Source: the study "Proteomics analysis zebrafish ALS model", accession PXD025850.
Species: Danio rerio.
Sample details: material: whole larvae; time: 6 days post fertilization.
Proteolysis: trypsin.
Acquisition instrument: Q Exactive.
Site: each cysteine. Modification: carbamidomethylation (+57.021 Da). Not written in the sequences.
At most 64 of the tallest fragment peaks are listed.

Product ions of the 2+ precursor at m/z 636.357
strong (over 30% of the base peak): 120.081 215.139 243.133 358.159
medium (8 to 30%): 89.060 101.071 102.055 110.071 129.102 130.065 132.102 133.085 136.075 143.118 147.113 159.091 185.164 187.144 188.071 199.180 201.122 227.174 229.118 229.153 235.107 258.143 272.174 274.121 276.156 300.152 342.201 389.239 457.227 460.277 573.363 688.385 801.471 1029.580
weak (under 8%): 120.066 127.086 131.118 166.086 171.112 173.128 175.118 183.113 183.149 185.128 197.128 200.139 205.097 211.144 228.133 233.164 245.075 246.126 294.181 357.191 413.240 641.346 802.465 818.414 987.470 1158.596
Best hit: LEDLLDLALEK 99%
Calculated mass: 1270.7020 Da
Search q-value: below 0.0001
Organism: Danio rerio
Observed mass: 1270.699 Da
Residues the ladder does not order: L1-E2
What each peak is:
147.11	y1 +K
276.16	y2 +E
389.24	y3 +L
460.28	y4 +A
573.36	y5 +L
688.39	y6 +D
801.47	y7 +L
1029.58	y9 +DL
243.13	b2 +LE
358.16	b3 +D
129.10	y1-H2O
258.14	y2-H2O
215.14	a2
342.20	int. DLL
413.24	int. LDLA
457.23	int. DLLD
102.06	E immonium